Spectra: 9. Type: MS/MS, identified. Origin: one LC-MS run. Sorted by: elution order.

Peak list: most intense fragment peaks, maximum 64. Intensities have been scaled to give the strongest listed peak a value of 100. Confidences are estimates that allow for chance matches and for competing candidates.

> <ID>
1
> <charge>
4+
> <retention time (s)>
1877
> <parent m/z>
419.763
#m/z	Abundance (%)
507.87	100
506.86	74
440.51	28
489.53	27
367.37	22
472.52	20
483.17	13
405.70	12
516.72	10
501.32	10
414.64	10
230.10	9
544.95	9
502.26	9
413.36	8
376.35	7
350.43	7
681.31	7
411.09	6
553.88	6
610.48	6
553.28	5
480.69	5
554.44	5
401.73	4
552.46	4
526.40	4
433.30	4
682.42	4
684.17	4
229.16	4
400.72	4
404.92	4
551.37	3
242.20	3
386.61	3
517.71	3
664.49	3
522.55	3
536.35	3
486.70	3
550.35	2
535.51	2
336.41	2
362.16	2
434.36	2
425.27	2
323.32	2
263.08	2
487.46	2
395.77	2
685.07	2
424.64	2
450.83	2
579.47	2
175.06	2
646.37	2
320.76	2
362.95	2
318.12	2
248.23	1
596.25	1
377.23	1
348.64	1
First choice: (tmt)-ARIEEDK(tmt)K(tmt)
Estimated probability: 99%
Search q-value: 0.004
Stretches of unproven order: A1-R2
Labelled peaks: y2++ (367.37), y1 (376.35), y1 isotope (377.23), b5-H2O++ (405.70), b5++ (414.64), b6++ (472.52), y4++ (489.53), y5-H2O++ (544.95), y5++ (553.88), y6++ (610.48)

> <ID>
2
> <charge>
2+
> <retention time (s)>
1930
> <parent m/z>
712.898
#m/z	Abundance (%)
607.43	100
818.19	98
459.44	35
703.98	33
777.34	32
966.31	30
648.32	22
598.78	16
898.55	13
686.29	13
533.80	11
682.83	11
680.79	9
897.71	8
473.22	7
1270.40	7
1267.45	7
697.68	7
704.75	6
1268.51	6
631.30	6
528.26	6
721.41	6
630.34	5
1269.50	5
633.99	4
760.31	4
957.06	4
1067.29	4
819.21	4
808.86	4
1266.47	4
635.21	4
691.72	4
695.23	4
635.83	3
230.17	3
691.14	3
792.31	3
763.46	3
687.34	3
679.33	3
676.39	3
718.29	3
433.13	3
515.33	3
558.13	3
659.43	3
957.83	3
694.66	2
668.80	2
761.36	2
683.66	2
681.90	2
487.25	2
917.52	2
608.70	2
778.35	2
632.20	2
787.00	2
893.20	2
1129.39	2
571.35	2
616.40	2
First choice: (tmt)-ERFDQSGK(tmt)
Estimated probability: 99%
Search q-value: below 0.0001
Stretches of unproven order: Q5-S6, G7-K8
Labelled peaks: y2 (433.13), a2 (487.25), b2 (515.33), y7++ (533.80), y4-H2O (630.34), y4-NH3 (631.30), y4-NH3 isotope (632.20), y4 (648.32), precursor-H2O++ (703.98), b4-NH3 (760.31), b4-NH3 isotope (761.36), y5 (763.46), b4 (777.34), b4 isotope (778.35)

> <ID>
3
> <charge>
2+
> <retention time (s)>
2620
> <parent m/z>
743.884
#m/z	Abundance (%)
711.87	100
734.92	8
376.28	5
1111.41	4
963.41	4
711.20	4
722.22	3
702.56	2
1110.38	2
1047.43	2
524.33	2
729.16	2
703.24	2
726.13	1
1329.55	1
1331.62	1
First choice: (tmt)-M(ox)FPNSSSDK(tmt)
Estimated probability: 90%
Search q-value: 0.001
Stretches of unproven order: P3-D8
Labelled peaks: y1 (376.28), b2 (524.33), precursor-H2O++ (734.92), y7 (963.41), y8 (1110.38), b8 (1111.41)

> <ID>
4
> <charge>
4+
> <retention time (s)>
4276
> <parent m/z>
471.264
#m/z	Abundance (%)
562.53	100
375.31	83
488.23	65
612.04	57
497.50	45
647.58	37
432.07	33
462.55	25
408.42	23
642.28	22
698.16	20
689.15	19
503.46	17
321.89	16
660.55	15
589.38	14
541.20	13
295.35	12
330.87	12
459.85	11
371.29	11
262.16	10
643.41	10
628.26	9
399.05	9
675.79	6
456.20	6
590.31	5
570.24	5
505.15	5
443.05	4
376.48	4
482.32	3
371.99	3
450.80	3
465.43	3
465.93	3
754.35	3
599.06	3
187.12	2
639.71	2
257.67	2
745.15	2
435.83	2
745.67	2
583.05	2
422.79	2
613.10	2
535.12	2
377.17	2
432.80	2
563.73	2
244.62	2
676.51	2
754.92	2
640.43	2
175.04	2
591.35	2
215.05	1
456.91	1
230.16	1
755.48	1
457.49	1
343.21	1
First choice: (tmt)-HERIENDVATILSR
Estimated probability: 99%
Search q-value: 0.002
Stretches of unproven order: H1-D7, S13-R14
Labelled peaks: y2 (262.16), y5++ (295.35), y6++ (330.87), y7-H2O++ (371.29), y3 (375.31), y3 isotope (376.48), b8+++ (408.42), b9+++ (432.07), y4 (488.23), b11+++ (503.46), b12+++ (541.20), b7++ (562.53), y5 (589.38), y5 isotope (590.31), b8++ (612.04), b9++ (647.58), y6 (660.55), b10-H2O++ (689.15), b10++ (698.16), b11++ (754.35)

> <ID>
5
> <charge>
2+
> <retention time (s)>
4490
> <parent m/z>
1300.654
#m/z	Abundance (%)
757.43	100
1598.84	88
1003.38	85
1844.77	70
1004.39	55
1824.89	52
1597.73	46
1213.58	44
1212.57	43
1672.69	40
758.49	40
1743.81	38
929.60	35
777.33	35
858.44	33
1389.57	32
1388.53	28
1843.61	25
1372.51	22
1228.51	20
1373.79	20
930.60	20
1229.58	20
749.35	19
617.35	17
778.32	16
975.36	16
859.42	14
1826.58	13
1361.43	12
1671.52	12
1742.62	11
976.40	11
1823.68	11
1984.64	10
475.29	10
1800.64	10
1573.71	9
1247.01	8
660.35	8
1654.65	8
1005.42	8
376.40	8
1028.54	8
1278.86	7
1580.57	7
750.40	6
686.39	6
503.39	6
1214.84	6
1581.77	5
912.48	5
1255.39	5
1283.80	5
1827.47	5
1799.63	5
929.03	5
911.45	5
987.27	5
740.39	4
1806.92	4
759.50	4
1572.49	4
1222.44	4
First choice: (tmt)-C(cam)LNC(cam)PEPQC(cam)PSVATPGQVK(tmt)
Estimated probability: 99%
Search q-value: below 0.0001
Stretches of unproven order: C1-L2, P5-E6, P7-Q8, P10-S11, G16-Q17
Labelled peaks: y1 (376.40), y2 (475.29), b2 (503.39), b3 (617.35), y4 (660.35), y5-NH3 (740.39), a4 (749.35), y5 (757.43), y5 isotope (758.49), b4 (777.33), b4 isotope (778.32), y6 (858.44), y6 isotope (859.42), y7-H2O (911.45), y7 (929.60), y7 isotope (930.60), a6 (975.36), b6 (1003.38), b6 isotope (1004.39), y8 (1028.54), y10 (1212.57), b8 (1228.51), b8 isotope (1229.58), y11 (1372.51), b9 (1388.53), b11 (1572.49), y13 (1597.73), b12-NH3 (1654.65), b13 (1742.62), y15-NH3 (1806.92)

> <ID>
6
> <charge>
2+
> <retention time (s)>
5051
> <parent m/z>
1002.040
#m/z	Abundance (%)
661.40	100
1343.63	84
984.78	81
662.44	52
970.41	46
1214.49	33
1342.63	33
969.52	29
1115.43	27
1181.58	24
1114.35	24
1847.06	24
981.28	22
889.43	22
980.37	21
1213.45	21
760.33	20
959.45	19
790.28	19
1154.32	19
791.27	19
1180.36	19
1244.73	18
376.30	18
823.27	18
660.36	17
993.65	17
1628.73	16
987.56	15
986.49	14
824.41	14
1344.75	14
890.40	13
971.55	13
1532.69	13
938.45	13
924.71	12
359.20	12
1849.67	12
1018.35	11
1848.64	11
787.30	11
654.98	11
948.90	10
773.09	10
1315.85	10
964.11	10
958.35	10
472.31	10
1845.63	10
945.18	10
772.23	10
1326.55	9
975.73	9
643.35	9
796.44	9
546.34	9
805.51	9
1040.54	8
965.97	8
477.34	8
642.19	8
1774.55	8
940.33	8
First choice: (tmt)-ELSTYYQVEPSTK(tmt)
Estimated probability: 99%
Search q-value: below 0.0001
Stretches of unproven order: E1-L2, S3-T4, P10-S11
Labelled peaks: b1 or y1-NH3 (359.20), y1 (376.30), b2 (472.31), y2 (477.34), b4-H2O (642.19), b4 (660.36), y4 (661.40), y4 isotope (662.44), y5-H2O (772.23), y5 (790.28), b5-H2O (805.51), b5 (823.27), y6 (889.43), y6 isotope (890.40), b6 (986.49), b7 (1114.35), y8 (1180.36), b8 (1213.45), y9-NH3 (1326.55), b9 (1342.63), y9 (1343.63), y9 isotope (1344.75)

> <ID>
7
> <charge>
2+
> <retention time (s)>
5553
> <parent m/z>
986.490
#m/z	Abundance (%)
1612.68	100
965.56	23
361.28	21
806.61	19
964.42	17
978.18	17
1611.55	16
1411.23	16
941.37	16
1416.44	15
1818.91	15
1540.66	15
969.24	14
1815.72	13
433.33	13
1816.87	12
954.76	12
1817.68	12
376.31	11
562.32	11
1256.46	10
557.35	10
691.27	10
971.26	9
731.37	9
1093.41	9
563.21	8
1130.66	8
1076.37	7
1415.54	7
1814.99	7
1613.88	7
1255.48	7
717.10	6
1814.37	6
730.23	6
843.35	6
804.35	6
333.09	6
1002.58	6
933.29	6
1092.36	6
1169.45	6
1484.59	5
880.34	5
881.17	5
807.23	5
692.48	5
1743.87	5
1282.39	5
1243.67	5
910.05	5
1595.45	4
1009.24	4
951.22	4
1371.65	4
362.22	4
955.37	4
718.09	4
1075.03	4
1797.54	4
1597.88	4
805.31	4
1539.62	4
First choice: (tmt)-MPVC(cam)YQC(cam)LEEGK(tmt)
Estimated probability: 99%
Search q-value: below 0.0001
Stretches of unproven order: P2-V3
Labelled peaks: a1 (333.09), b1 (361.28), b1 isotope (362.22), y1 (376.31), y2 (433.33), b3 (557.35), y3 (562.32), y4 (691.27), y5 (804.35), y5 isotope (805.31), y11++ (806.61), b5 (880.34), y6 (964.42), y7 (1092.36), y8 (1255.48), y9 (1415.54), b10 (1539.62), y11 (1611.55)

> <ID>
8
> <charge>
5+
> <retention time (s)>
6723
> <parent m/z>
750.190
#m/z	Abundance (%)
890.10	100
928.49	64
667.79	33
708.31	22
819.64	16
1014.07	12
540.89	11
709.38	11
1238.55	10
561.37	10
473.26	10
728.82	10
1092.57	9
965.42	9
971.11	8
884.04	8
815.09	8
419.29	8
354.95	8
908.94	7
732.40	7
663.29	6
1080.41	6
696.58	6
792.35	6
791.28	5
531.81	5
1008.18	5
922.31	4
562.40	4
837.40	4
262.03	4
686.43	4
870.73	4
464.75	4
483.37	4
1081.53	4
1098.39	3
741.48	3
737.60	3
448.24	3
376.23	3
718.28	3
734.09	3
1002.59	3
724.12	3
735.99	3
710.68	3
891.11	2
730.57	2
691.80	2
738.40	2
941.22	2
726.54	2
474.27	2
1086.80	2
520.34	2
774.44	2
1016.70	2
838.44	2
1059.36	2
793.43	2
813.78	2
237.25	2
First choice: (tmt)-AFLM(ox)EQDPENDFLVTSHIHLHVPEGATPK(tmt)
Estimated probability: 90%
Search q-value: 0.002
Stretches of unproven order: A1-F2, P8-V22, P23-T27
Labelled peaks: y1 (376.23), b2 (448.24), y7++ (464.75), y2 (473.26), y2 isotope (474.27), b7++ (540.89), b3 (561.37), b3 isotope (562.40), b4 (708.31), b4 isotope (709.38), b5 (837.40), b5 isotope (838.44), y22+++ (890.10), y7 (928.49), b6 (965.42), y24+++ (971.11), y25+++ (1014.07), b7 (1080.41), b7 isotope (1081.53), b27+++ (1092.57)

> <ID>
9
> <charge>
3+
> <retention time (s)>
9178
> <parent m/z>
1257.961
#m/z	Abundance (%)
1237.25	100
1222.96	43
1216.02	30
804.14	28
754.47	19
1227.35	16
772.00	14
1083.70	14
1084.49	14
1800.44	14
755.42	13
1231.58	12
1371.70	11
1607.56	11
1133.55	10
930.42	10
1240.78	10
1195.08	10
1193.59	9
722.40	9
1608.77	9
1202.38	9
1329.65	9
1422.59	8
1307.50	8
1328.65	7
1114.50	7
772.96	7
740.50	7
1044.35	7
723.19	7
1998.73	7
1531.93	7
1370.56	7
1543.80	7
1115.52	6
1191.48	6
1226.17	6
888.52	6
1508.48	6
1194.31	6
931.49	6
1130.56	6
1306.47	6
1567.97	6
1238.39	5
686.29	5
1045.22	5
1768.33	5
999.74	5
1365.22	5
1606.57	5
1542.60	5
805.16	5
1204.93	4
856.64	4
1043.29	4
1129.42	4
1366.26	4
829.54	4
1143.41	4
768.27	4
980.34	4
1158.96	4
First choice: (tmt)-M(ox)M(ox)DEFEVNIHVPAPELQSDTIAITGLAANLDR
Estimated probability: 90%
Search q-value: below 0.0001
Stretches of unproven order: M1-E6, N8-H10, P12-S18, T24-G25, L26-R32
Labelled peaks: y14++ (722.40), b10++ (754.47), y7 (772.00), y7 isotope (772.96), b11++ (804.14), y9 (930.42), y9 isotope (931.49), y10 (1043.29), b6 (1044.35), b6 isotope (1045.22), y21++ or y30+++ (1083.70), y11 (1114.50), y11 isotope (1115.52), y22++ (1133.55), b7 (1143.41), b19++ (1222.96), y12 (1227.35), y13 (1328.65), b21++ (1329.65), b11 (1606.57)

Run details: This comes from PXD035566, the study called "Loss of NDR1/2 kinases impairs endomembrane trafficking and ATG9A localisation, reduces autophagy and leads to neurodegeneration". Derived from Mus musculus. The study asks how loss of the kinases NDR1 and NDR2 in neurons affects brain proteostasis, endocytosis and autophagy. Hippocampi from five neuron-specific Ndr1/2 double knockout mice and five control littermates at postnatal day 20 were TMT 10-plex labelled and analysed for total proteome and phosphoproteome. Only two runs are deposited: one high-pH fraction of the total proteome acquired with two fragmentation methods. Sample conditions: strain: C57BL/6J background; material: hippocampus; time: postnatal day 20; extract: total proteome (phospho-enrichment flow-through), high-pH reversed-phase fraction; tmt mix: 5 control and 5 Ndr1/2 double knockout hippocampi; fraction: high-pH fraction 4. The proteins had been digested by trypsin. Precursors were fragmented using CID; instrument: Orbitrap Eclipse. Fragment tolerance: 0.5 m/z.